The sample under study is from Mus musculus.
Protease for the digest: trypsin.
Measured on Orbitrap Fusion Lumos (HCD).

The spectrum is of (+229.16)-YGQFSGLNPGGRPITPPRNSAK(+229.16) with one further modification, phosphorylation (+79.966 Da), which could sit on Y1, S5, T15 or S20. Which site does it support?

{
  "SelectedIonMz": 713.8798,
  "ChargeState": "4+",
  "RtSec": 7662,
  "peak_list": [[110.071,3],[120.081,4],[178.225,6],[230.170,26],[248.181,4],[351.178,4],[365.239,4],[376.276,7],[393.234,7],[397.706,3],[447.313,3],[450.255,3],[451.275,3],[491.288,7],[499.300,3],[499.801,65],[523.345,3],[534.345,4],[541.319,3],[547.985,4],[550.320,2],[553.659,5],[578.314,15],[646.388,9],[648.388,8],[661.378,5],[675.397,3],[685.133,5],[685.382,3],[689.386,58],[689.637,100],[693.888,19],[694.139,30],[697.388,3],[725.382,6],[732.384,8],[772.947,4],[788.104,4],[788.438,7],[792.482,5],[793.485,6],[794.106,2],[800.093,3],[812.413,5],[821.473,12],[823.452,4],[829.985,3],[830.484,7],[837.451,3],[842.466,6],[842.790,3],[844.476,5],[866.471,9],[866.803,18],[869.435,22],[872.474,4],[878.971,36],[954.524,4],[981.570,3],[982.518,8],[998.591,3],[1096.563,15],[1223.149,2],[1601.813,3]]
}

The answer is T15, corresponding to (+229.16)-YGQFSGLNPGGRPIT(+79.97)PPRNSAK(+229.16). The signal assigned to y7^2+ at 499.801, y3 at 534.345 and y4 at 648.388 is compatible with T15 and not with S20. Looking at b6 at 869.435, b7 at 982.518 and b8 at 1096.563, the match is with T15, not with S5. b6 at 869.435, y14^2+ at 878.971 and b8 at 1096.563 can be explained by T15 but not by Y1.

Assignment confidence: 0.99
Annotated peaks:
120.081  F immonium
230.170  whole tag
365.239  a1
376.276  y1
393.234  b1
447.313  y2
450.255  b2
451.275  y6^2+
491.288  y7-NH3^2+
499.801  y7^2+
534.345  y3
541.319  y8-H3PO4^2+
550.320  a3
578.314  b3
646.388  y10-H3PO4^2+
648.388  y4
689.386  parent-H3PO4^4+
689.637  parent-H3PO4^4+ isotope
697.388  a4
725.382  b4
732.384  b12^2+
812.413  b5
829.985  y14-H3PO4^2+
837.451  b14^2+
869.435  b6
878.971  y14^2+
954.524  a7
981.570  y7-NH3
982.518  b7
998.591  y7
1096.563  b8